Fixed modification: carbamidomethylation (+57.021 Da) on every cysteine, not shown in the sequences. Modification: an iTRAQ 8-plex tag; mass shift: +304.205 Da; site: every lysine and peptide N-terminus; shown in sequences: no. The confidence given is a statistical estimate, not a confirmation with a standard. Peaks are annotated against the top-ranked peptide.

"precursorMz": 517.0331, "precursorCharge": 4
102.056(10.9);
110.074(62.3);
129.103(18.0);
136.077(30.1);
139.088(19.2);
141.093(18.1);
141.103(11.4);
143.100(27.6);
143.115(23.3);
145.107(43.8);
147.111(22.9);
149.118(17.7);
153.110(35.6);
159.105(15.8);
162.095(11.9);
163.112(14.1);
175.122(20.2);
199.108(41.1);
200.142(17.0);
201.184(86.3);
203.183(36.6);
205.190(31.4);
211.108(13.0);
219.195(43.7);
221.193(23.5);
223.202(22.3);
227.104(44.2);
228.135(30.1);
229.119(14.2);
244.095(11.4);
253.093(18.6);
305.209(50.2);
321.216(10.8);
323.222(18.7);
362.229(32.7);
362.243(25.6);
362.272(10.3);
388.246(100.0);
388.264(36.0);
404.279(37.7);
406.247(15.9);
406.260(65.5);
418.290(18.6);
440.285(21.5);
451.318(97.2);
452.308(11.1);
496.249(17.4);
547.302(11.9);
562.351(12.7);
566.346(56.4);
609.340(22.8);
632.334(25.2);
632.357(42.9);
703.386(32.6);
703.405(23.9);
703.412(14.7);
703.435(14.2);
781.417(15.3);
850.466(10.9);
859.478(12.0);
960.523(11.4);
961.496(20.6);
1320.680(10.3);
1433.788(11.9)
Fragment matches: y1 = 451.318 | y2 = 566.346 | y3 = 703.405 | y4 = 850.466 | y8 = 1320.680 | y9 = 1433.788 | b1 = 406.260 | b3 = 632.357 | b5 = 859.478 | y5-H2O = 960.523 | y5-NH3 = 961.496 | Imm-E = 102.056 | Imm-H = 110.074
Peptide call: TPELNLDQFHDK
Confidence: 0.99
Calculated mass: 2064.1101 Da
Error: -3.3 ppm
Matched intensity: 25%
Bonds covered: 8 of 11
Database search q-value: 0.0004
From protein: Calnexin (CANX, A0ABI7ZKC6)
Measured neutral mass: 2064.103 Da

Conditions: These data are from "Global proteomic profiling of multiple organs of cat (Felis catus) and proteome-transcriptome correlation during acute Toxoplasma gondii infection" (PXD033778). Source species: Felis catus. The sample: time: 7 days post-infection. Protease: trypsin. Acquired on TripleTOF 5600.